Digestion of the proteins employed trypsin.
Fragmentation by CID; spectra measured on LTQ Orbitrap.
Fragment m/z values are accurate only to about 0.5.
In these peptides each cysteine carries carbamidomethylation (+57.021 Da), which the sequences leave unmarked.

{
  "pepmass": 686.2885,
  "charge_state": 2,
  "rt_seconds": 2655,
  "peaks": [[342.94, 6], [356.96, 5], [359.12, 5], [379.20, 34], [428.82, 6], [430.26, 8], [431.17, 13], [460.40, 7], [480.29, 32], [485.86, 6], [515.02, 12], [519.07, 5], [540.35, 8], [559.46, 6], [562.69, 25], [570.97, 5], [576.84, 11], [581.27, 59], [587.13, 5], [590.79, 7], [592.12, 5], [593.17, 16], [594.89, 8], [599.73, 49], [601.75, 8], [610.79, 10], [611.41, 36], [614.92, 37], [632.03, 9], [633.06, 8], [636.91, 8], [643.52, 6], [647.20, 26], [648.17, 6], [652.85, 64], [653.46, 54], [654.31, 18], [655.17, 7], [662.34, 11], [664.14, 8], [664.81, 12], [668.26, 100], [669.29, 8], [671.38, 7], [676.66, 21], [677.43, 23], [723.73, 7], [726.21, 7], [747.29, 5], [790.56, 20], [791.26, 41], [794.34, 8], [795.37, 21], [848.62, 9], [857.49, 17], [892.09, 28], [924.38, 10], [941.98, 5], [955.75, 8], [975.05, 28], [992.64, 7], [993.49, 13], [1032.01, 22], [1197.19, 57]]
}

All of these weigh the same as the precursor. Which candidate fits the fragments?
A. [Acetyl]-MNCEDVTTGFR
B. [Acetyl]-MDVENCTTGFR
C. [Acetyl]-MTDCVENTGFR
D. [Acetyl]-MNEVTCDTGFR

Best fit: A

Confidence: very high, 99%
Matched peaks:
* 379.20 = y3
* 431.17 = b3-NH3
* 480.29 = y4
* 581.27 = y5
* 599.73 = y10^2
* 662.34 = y6-H2O
* 664.14 = a5
* 677.43 = p-H2O^2
* 791.26 = b6
* 795.37 = y7
* 924.38 = y8
* 993.49 = b8